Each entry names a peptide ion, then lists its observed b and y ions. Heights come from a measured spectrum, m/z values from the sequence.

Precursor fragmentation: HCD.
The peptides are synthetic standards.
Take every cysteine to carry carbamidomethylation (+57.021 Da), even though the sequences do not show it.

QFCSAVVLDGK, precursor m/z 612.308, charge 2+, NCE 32
147.113 (19) y1
204.134 (100) y2
276.134 (25) b2
319.161 (78) y3
432.245 (81) y4
436.165 (10) b3
474.745 (8) y9++
531.314 (89) y5
630.382 (58) y6
701.419 (51) y7
788.451 (91) y8
948.482 (83) y9
1095.550 (10) y10

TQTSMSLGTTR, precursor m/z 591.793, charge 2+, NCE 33
175.119 (7) y1
230.114 (56) b2
276.167 (3) y2
331.161 (9) b3
377.214 (2) y3
418.193 (1) b4
434.236 (18) y4
547.320 (11) y5
634.352 (31) y6
765.392 (20) y7
852.424 (40) y8
953.472 (100) y9

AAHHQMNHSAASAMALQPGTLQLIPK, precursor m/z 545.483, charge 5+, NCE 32
143.081 (5) b2
147.113 (21) y1
209.103 (4) b4++
244.166 (74) y2
280.140 (9) b3
356.242 (3) y6++
357.250 (7) y3
415.184 (8) b12+++
417.199 (3) b4
464.204 (5) b8++
470.334 (9) y4
483.803 (27) y9++
507.720 (14) b9++
543.238 (18) b10++
578.757 (43) b11++
598.392 (13) y5
622.273 (42) b12++
657.791 (100) b13++
711.476 (5) y6
723.312 (58) b14++
758.830 (54) b15++
812.524 (5) y7
815.372 (5) b16++
869.545 (7) y8
927.400 (4) b8
966.598 (40) y9

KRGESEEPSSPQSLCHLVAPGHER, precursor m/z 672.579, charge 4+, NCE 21
175.119 (3) y1
298.151 (5) y5++
333.670 (2) y6++
344.175 (3) b6++
408.696 (65) b7++
439.746 (3) y8++
457.222 (19) b8++
500.738 (15) b9++
534.272 (38) y14+++
544.254 (42) b10++
563.283 (10) y15+++
588.291 (2) y10++
595.295 (23) y5
603.944 (11) b16+++
624.644 (100) y17+++
641.639 (31) b17+++
644.833 (3) y11++
656.810 (6) b12++
666.332 (28) y6
667.658 (6) y18+++
674.662 (26) b18+++
687.342 (8) b6
688.349 (9) y12++
698.341 (21) b19+++
752.378 (2) y13++
756.868 (3) b14++
765.400 (20) y7
800.904 (58) y14++
816.385 (44) b7
836.883 (4) b15++
838.399 (3) b23+++
844.420 (20) y15++
878.484 (3) y8
887.936 (14) y16++
905.413 (4) b16++
936.463 (49) y17++
1000.469 (2) b9
1000.984 (2) y18++
1047.008 (3) b19++
1087.501 (7) b10

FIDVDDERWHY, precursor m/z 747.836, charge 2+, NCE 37
182.081 (67) y1
261.160 (44) b2
376.187 (37) b3
661.320 (20) y4
790.363 (100) y5
905.390 (35) y6
990.453 (21) b8
1020.417 (50) y7
1119.485 (30) y8
1234.512 (60) y9

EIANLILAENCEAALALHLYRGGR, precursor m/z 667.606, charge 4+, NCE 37
175.119 (12) y1
243.134 (15) b2
289.162 (7) y3
314.171 (10) b3
428.214 (12) b4
429.738 (7) y7++
486.280 (11) y8++
521.799 (30) y9++
529.612 (2) y14+++
541.298 (25) b5
578.341 (37) y10++
613.859 (59) y11++
649.378 (100) y12++
654.382 (10) b6
713.899 (54) y13++
721.410 (3) y6
785.418 (5) y21+++
793.915 (37) y14++
850.936 (40) y15++
858.469 (5) y7
915.457 (33) y16++
950.976 (47) y17++
1007.518 (33) y18++
1064.060 (7) y19++

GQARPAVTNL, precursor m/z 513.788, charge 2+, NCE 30
132.102 (16) y1
186.087 (20) b2
246.145 (31) y2
257.124 (4) b3
291.161 (5) b6++
340.696 (20) b7++
347.193 (12) y3
391.219 (13) b8++
413.226 (25) b4
448.241 (6) b9++
510.278 (1) b5
581.315 (30) b6
614.351 (4) y6
680.384 (100) b7
770.452 (3) y7
781.432 (57) b8
841.489 (16) y8
895.474 (34) b9

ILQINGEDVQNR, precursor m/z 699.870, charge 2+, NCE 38
175.119 (53) y1
227.175 (32) b2
289.162 (12) y2
355.234 (41) b3
417.220 (21) y3
468.318 (1) b4
516.289 (68) y4
631.316 (37) y5
760.358 (9) y6
817.380 (55) y7
931.423 (100) y8
1044.507 (65) y9
1172.565 (22) y10
1285.650 (3) y11